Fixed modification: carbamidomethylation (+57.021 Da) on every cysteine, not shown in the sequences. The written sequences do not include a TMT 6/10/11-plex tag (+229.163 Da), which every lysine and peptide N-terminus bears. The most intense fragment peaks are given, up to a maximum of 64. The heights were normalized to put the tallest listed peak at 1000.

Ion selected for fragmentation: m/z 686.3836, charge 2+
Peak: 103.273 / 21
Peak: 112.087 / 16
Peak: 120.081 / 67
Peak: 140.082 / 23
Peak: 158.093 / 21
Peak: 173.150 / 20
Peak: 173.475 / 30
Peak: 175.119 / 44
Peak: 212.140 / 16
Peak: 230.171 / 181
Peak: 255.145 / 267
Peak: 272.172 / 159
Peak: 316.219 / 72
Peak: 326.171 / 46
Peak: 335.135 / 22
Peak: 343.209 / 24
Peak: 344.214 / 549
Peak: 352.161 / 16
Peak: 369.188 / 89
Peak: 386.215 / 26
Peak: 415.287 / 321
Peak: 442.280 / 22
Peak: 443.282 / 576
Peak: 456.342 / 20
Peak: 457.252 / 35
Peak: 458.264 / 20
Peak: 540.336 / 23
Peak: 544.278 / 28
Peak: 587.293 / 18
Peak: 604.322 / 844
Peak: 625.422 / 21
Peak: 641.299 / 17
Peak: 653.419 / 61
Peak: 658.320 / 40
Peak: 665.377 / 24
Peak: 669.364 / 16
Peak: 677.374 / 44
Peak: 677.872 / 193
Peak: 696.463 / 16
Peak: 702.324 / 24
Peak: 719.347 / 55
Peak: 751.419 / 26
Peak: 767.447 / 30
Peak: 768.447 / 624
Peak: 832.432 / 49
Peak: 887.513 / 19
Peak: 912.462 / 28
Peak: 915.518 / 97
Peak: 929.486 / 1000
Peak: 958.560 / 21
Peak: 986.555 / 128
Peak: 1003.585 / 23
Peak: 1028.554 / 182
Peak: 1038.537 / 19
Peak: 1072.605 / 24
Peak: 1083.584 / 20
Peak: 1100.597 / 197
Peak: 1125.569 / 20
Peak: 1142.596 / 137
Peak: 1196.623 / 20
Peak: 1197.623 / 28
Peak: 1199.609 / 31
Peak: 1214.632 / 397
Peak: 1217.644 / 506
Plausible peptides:
1) NVPIDFANPR	99%
Bonds covered: 9 of 9; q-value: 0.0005; Measured neutral mass: 1370.753 Da; Stretches of unproven order: none
Fragment annotation:
Peak: 103.273 / 21 (unknown)
Peak: 112.087 / 16 (imm(R-NH3))
Peak: 120.081 / 67 (imm(F))
Peak: 140.082 / 23 (unknown)
Peak: 158.093 / 21 (y_1-NH3)
Peak: 173.150 / 20 (unknown)
Peak: 173.475 / 30 (unknown)
Peak: 175.119 / 44 (y_1)
Peak: 212.140 / 16 (unknown)
Peak: 230.171 / 181 (intact tag)
Peak: 255.145 / 267 (y_2-NH3)
Peak: 272.172 / 159 (y_2)
Peak: 316.219 / 72 (a_1)
Peak: 326.171 / 46 (internal PID)
Peak: 335.135 / 22 (unknown)
Peak: 343.209 / 24 (unknown)
Peak: 344.214 / 549 (b_1)
Peak: 352.161 / 16 (unknown)
Peak: 369.188 / 89 (y_3-NH3)
Peak: 386.215 / 26 (y_3)
Peak: 415.287 / 321 (a_2)
Peak: 442.280 / 22 (unknown)
Peak: 443.282 / 576 (b_2)
Peak: 456.342 / 20 (unknown)
Peak: 457.252 / 35 (y_4)
Peak: 458.264 / 20 (unknown)
Peak: 540.336 / 23 (b_3)
Peak: 544.278 / 28 (internal PIDFA)
Peak: 587.293 / 18 (y_5-NH3)
Peak: 604.322 / 844 (y_5)
Peak: 625.422 / 21 (a_4)
Peak: 641.299 / 17 (unknown)
Peak: 653.419 / 61 (b_4)
Peak: 658.320 / 40 (internal PIDFAN)
Peak: 665.377 / 24 (unknown)
Peak: 669.364 / 16 (unknown)
Peak: 677.374 / 44 (precursor-H2O^2+)
Peak: 677.872 / 193 (precursor-NH3^2+)
Peak: 696.463 / 16 (unknown)
Peak: 702.324 / 24 (y_6-NH3)
Peak: 719.347 / 55 (y_6)
Peak: 751.419 / 26 (b_5-NH3)
Peak: 767.447 / 30 (unknown)
Peak: 768.447 / 624 (b_5)
Peak: 832.432 / 49 (y_7)
Peak: 887.513 / 19 (unknown)
Peak: 912.462 / 28 (y_8-NH3)
Peak: 915.518 / 97 (b_6)
Peak: 929.486 / 1000 (y_8)
Peak: 958.560 / 21 (a_7)
Peak: 986.555 / 128 (b_7)
Peak: 1003.585 / 23 (unknown)
Peak: 1028.554 / 182 (y_9)
Peak: 1038.537 / 19 (unknown)
Peak: 1072.605 / 24 (a_8)
Peak: 1083.584 / 20 (unknown)
Peak: 1100.597 / 197 (b_8)
Peak: 1125.569 / 20 (unknown)
Peak: 1142.596 / 137 (unknown)
Peak: 1196.623 / 20 (unknown)
Peak: 1197.623 / 28 (unknown)
Peak: 1199.609 / 31 (unknown)
Peak: 1214.632 / 397 (unknown)
Peak: 1217.644 / 506 (unknown)

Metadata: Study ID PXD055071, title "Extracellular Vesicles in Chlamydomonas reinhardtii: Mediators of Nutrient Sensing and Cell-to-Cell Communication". Source organism: Chlamydomonas reinhardtii. Conditions of this sample: material: extracellular vesicles from culture medium. The protease used was trypsin. Measured on Orbitrap Fusion (HCD).